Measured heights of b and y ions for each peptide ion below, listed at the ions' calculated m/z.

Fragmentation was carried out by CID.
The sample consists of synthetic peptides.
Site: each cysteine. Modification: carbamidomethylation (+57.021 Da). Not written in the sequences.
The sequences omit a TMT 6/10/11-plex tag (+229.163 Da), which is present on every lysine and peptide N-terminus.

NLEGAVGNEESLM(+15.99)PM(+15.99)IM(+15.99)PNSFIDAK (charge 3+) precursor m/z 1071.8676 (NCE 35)
(376.276 157) y(1)
(447.313 98) y(2)
(457.297 39) b(2)
(512.287 20) y(7)^2+
(560.814 59) y(8)^2+
(562.340 59) y(3)
(586.340 59) b(3)
(634.331 39) y(9)^2+
(643.361 39) b(4)
(675.424 78) y(4)
(690.873 39) y(10)^2+
(714.398 98) b(5)
(813.467 999) b(6)
(822.492 78) y(5)
(870.488 59) b(7)
(886.435 215) y(13)^2+
(909.524 98) y(6)
(942.977 78) y(14)^2+
(984.531 78) b(8)
(986.493 137) y(15)^2+
(1023.567 118) y(7)
(1051.015 568) y(16)^2+
(1113.574 59) b(9)
(1115.536 59) y(17)^2+
(1120.620 372) y(8)
(1172.557 39) y(18)^2+
(1242.616 59) b(10)
(1250.602 59) y(20)^2+
(1267.655 118) y(9)
(1286.121 20) y(21)^2+
(1329.648 39) b(11)
(1379.153 39) y(23)^2+
(1380.740 59) y(10)
(1442.732 118) b(12)
(1589.768 313) b(13)
(1624.828 78) y(12)

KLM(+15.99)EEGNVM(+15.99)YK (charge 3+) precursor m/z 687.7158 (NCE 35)
(376.276 333) y(1)
(488.799 222) b(4)^2+
(539.339 777) y(2)
(553.320 555) b(5)^2+
(581.831 222) b(6)^2+
(607.800 555) y(8)^2+
(638.852 999) b(7)^2+
(761.904 555) b(9)^2+
(785.443 222) y(4)
(843.436 222) b(10)^2+
(956.507 222) y(6)

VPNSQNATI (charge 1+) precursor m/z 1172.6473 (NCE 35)
(329.239 20) b(1)
(540.334 50) b(3)
(627.366 60) b(4)
(633.320 20) y(6)
(755.425 130) b(5)
(844.416 999) y(8)
(869.468 260) b(6)
(940.505 410) b(7)
(1041.553 440) b(8)

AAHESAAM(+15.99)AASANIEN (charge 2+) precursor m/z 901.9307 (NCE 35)
(301.207 24) b(1)
(372.244 24) b(2)
(375.187 12) y(3)
(489.230 24) y(4)
(507.747 59) b(8)^2+
(509.303 24) b(3)
(543.266 83) b(9)^2+
(560.267 24) y(5)
(578.785 107) b(10)^2+
(622.301 95) b(11)^2+
(638.346 95) b(4)
(647.299 59) y(6)
(657.819 83) b(12)^2+
(714.841 773) b(13)^2+
(716.312 95) y(14)^2+
(718.337 48) y(7)
(725.378 71) b(5)
(751.831 48) y(15)^2+
(771.383 999) b(14)^2+
(789.374 71) y(8)
(796.415 155) b(6)
(835.904 761) b(15)^2+
(867.452 250) b(7)
(936.409 36) y(9)
(1007.446 36) y(10)
(1014.488 83) b(8)
(1078.483 24) y(11)
(1085.525 83) b(9)
(1156.562 250) b(10)
(1243.594 59) b(11)
(1314.631 83) b(12)
(1428.674 24) b(13)
(1541.758 24) b(14)

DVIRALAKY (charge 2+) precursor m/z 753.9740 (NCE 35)
(345.197 50) b(1)
(444.266 30) b(2)
(475.803 20) y(6)^2+
(532.345 10) y(7)^2+
(539.339 50) y(2)
(557.350 30) b(3)
(581.879 999) y(8)^2+
(610.376 50) y(3)
(663.437 350) b(8)^2+
(713.451 50) b(4)
(723.460 130) y(4)
(784.488 10) b(5)
(794.497 110) y(5)
(897.572 20) b(6)
(950.598 20) y(6)
(968.609 30) b(7)
(1063.682 20) y(7)
(1162.751 30) y(8)

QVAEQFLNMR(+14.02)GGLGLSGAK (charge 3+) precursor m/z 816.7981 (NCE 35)
(358.229 260) b(1)
(376.276 170) y(1)
(447.313 60) y(2)
(457.297 160) b(2)
(494.803 20) y(9)^2+
(504.334 130) y(3)
(528.334 120) b(3)
(579.861 50) y(10)^2+
(591.366 220) y(4)
(645.382 130) y(11)^2+
(657.377 180) b(4)
(702.403 60) y(12)^2+
(704.450 140) y(5)
(730.898 180) b(10)^2+
(758.945 200) y(13)^2+
(761.472 240) y(6)
(785.435 999) b(5)
(787.919 110) b(12)^2+
(832.479 140) y(14)^2+
(844.461 80) b(13)^2+
(872.972 120) b(14)^2+
(874.556 90) y(7)
(896.509 310) y(15)^2+
(929.514 110) b(15)^2+
(931.577 140) y(8)
(932.504 240) b(6)
(961.030 100) y(16)^2+
(973.030 60) b(16)^2+
(988.599 360) y(9)
(996.549 589) y(17)^2+
(1001.541 100) b(17)^2+
(1037.059 150) b(18)^2+
(1045.588 529) b(7)
(1158.716 30) y(10)
(1159.631 110) b(8)
(1289.756 30) y(11)
(1290.671 80) b(9)
(1403.799 30) y(12)

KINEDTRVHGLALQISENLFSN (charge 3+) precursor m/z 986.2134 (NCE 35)
(529.816 447) b(5)^2+
(587.428 26) b(1)
(594.288 26) y(5)
(658.390 105) b(7)^2+
(700.512 26) b(2)
(707.925 79) b(8)^2+
(723.331 26) y(6)
(776.454 210) b(9)^2+
(804.965 131) b(10)^2+
(810.363 105) y(7)
(814.555 53) b(3)
(821.433 237) y(15)^2+
(861.507 368) b(11)^2+
(897.025 500) b(12)^2+
(899.484 289) y(16)^2+
(923.447 131) y(8)
(943.598 342) b(4)
(950.008 395) y(17)^2+
(953.567 999) b(13)^2+
(1007.521 26) y(18)^2+
(1017.597 789) b(14)^2+
(1051.505 53) y(9)
(1058.625 578) b(5)
(1072.043 79) y(19)^2+
(1074.139 999) b(15)^2+
(1117.655 79) b(16)^2+
(1129.064 26) y(20)^2+
(1164.589 53) y(10)
(1182.176 368) b(17)^2+
(1239.198 316) b(18)^2+
(1295.740 184) b(19)^2+
(1348.711 53) y(12)
(1369.274 105) b(20)^2+
(1405.732 26) y(13)
(1542.791 26) y(14)
(1899.008 26) y(17)

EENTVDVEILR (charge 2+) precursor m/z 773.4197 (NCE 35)
(288.203 70) y(2)
(315.203 20) y(5)^2+
(359.213 110) b(1)
(372.716 10) y(6)^2+
(401.287 160) y(3)
(472.774 10) y(8)^2+
(488.255 180) b(2)
(530.330 90) y(4)
(594.317 20) y(10)^2+
(602.298 70) b(3)
(629.398 969) y(5)
(703.346 160) b(4)
(744.425 190) y(6)
(802.414 150) b(5)
(843.493 50) y(7)
(917.441 999) b(6)
(944.541 80) y(8)
(1016.510 110) b(7)
(1058.584 140) y(9)
(1145.552 290) b(8)
(1187.627 100) y(10)
(1258.636 120) b(9)
(1371.720 120) b(10)

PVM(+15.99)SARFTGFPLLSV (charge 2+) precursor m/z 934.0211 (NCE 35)
(426.291 30) b(2)
(528.339 182) y(5)
(573.327 30) b(3)
(604.345 30) y(11)^2+
(660.359 61) b(4)
(670.355 151) b(10)^2+
(675.408 91) y(6)
(718.882 303) b(11)^2+
(731.396 91) b(5)
(775.424 666) b(12)^2+
(831.966 999) b(13)^2+
(833.477 121) y(8)
(875.482 726) b(14)^2+
(887.497 61) b(6)
(1135.613 61) b(8)
(1136.646 61) y(10)
(1192.635 30) b(9)
(1207.683 30) y(11)
(1294.715 61) y(12)
(1339.703 272) b(10)

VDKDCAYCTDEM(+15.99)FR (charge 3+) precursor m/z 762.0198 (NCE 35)
(329.239 30) b(1)
(401.265 30) b(3)^2+
(444.266 180) b(2)
(458.779 490) b(4)^2+
(469.223 40) y(3)
(538.794 60) b(5)^2+
(574.313 110) b(6)^2+
(598.265 280) y(4)
(655.844 150) b(7)^2+
(684.755 10) y(10)^2+
(713.292 50) y(5)
(735.860 130) b(8)^2+
(742.268 140) y(11)^2+
(786.384 30) b(9)^2+
(814.340 30) y(6)
(843.897 999) b(10)^2+
(908.418 250) b(11)^2+
(916.550 30) b(4)
(920.897 230) y(12)^2+
(974.371 80) y(7)
(978.410 70) y(13)^2+
(981.936 100) b(12)^2+
(1055.470 50) b(13)^2+
(1137.434 40) y(8)
(1147.618 10) b(6)
(1208.471 20) y(9)
(1368.502 120) y(10)

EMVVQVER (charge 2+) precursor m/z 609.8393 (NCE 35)
(175.119 160) y(1)
(304.162 40) y(2)
(315.682 20) y(5)^2+
(359.213 400) b(1)
(403.230 60) y(3)
(490.253 320) b(2)
(531.289 100) y(4)
(589.322 799) b(3)
(630.357 270) y(5)
(688.390 579) b(4)
(729.425 290) y(6)
(816.449 859) b(5)
(860.466 649) y(7)
(915.517 480) b(6)
(1044.560 999) b(7)

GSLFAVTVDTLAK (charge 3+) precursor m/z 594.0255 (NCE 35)
(376.276 437) y(1)
(438.274 47) y(6)^2+
(447.313 999) y(2)
(488.797 31) y(7)^2+
(560.397 125) y(3)
(573.850 78) y(9)^2+
(647.384 16) y(10)^2+
(661.445 16) y(4)
(703.926 172) y(11)^2+
(705.413 31) b(5)
(776.472 47) y(5)
(804.482 78) b(6)
(905.529 31) b(7)
(1004.598 16) b(8)